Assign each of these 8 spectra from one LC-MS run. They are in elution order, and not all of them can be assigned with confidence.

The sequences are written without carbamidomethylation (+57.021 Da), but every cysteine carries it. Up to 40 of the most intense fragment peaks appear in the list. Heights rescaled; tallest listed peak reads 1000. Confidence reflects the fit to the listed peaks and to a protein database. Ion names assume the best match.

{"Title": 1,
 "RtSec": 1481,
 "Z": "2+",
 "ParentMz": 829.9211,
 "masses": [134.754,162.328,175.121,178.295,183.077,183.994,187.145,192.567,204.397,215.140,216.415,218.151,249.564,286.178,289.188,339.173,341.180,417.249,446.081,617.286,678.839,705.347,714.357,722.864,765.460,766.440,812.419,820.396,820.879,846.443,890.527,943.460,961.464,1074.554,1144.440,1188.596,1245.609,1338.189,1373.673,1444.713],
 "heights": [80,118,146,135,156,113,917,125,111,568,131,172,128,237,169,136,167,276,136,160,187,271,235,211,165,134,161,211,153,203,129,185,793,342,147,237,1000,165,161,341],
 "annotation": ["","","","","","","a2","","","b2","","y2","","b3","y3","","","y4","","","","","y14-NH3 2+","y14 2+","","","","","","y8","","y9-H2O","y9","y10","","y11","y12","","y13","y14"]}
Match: TIAQGNLS[Formyl]NTDVQAAK (0.85)
Mass error: +0.3 ppm
Bond coverage: 10 of 15
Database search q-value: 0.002
Protein: Cytochrome b-c1 complex subunit 2, mitochondrial (UQCRC2, P22695)
Protein positions: 360-375
Taxon: Homo sapiens

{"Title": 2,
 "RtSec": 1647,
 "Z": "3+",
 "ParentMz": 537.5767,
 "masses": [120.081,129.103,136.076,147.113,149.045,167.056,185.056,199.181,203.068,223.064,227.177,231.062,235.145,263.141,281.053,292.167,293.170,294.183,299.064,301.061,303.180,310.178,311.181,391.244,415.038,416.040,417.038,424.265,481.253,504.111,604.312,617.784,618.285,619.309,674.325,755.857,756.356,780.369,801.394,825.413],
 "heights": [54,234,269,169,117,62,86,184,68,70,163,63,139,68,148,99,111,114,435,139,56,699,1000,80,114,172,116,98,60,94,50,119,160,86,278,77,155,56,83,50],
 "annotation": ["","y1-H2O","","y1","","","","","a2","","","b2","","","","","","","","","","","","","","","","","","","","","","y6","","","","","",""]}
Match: DDGSTLM[Oxidation]E[Methyl]IDGDKGK (0.25)

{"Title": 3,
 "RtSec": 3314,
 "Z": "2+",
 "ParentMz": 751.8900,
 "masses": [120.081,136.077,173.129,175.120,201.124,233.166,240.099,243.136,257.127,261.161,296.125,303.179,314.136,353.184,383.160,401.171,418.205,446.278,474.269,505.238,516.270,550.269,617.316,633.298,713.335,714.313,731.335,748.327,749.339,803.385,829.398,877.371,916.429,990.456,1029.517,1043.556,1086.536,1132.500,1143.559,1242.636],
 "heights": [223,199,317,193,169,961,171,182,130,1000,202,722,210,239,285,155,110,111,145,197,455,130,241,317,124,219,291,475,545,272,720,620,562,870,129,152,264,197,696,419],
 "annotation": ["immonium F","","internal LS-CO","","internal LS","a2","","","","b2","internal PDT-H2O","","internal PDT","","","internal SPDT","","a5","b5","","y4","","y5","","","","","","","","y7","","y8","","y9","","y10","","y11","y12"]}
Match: IFVGGLSPDTPE[Methyl]EK (0.45) / IFVGGLSPDTPEE[Methyl]K (0.45)
The peaks do not settle the modification site.
Protein: Heterogeneous nuclear ribonucleoprotein D0 (HNRNPD, Q14103)
Protein positions: 184-197
Taxon: Homo sapiens

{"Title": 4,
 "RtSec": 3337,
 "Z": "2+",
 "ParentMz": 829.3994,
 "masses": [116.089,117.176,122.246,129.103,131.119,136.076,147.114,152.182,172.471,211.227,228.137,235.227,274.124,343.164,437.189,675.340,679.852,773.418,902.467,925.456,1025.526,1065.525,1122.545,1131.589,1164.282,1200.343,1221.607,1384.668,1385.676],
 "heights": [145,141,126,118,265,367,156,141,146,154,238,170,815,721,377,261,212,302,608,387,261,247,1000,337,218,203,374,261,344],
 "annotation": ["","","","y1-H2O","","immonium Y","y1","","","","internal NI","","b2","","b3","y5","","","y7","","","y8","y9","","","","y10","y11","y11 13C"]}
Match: LCYVGYNIE[Methyl]QEQK (0.45) / LCYVGYNIEQE[Methyl]QK (0.45)
The peaks do not settle the modification site.
Protein: Actin-related protein 2 (ACTR2, P61160)
Protein positions: 220-232
Taxon: Homo sapiens

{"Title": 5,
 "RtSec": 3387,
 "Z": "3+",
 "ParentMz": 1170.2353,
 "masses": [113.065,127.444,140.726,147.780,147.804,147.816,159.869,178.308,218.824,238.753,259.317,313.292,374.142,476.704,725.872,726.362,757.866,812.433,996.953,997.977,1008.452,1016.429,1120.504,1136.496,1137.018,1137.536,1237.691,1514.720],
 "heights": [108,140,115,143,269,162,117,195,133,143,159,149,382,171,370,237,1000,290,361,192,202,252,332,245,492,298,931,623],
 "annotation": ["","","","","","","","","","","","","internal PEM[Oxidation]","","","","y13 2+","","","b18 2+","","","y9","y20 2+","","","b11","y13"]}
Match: LQALKEEPQTVPEM[Oxidation]PGETPPLSPIDM[Oxidation]ESQER (0.35)

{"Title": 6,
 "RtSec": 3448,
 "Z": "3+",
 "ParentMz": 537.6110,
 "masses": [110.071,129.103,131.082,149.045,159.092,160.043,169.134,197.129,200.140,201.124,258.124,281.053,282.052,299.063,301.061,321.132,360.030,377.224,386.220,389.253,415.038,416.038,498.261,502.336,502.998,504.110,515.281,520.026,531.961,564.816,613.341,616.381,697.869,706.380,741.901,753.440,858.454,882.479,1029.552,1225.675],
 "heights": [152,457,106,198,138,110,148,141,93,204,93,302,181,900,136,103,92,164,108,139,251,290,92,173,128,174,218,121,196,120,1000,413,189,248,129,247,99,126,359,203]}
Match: not identified

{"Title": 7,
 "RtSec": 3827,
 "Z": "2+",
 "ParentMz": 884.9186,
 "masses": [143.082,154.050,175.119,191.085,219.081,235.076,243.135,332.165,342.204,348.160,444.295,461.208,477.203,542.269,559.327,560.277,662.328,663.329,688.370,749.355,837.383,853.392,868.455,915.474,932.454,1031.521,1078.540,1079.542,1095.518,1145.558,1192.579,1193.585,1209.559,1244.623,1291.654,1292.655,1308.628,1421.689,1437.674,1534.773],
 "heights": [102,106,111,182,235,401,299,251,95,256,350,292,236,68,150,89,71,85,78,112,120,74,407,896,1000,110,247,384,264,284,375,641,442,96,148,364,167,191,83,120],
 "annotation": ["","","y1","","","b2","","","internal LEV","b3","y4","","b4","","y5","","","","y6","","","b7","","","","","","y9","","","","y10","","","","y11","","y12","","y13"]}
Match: SM[Oxidation]LEVNYPMEN[Deamidated]GIVR (0.90) / SM[Oxidation]LEVN[Deamidated]YPMENGIVR (0.10)
The peaks do not settle the modification site.
Mass error: +3.1 ppm
Bond coverage: 10 of 14
Protein: Actin-related protein 2 (ACTR2, P61160)
Protein positions: 66-80
Taxon: Homo sapiens

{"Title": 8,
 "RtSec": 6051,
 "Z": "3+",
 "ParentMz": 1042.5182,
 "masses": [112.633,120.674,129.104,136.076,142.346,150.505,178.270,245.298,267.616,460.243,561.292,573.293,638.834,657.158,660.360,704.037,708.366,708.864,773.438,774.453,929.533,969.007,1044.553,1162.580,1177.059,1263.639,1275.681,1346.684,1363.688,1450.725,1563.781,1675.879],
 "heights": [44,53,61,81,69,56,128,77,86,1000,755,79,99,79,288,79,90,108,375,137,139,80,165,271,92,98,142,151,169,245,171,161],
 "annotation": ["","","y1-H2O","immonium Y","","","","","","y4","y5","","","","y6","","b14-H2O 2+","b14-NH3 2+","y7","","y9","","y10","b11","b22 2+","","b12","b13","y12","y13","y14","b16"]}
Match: KILGQEGDASYLASEISTW[Dioxidation]DGVIVTPSEK (0.40)

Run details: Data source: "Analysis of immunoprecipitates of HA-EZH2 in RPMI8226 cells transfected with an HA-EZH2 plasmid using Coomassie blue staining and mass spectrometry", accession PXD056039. The origin of the sample is Homo sapiens. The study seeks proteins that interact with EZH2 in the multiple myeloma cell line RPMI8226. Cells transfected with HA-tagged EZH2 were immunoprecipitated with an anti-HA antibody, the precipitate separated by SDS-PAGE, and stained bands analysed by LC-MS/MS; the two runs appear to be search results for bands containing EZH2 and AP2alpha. Recorded for this sample: strain: RPMI8226; material: myeloma cell line immunoprecipitate; genotype: transfected with HA-EZH2 plasmid; treatment: anti-HA immunoprecipitation (bait HA-EZH2); extract: anti-HA immunoprecipitate, SDS-PAGE gel band, trypsin digest. Digestion of the proteins employed trypsin. Fragment spectra were generated by HCD and measured on LTQ Orbitrap.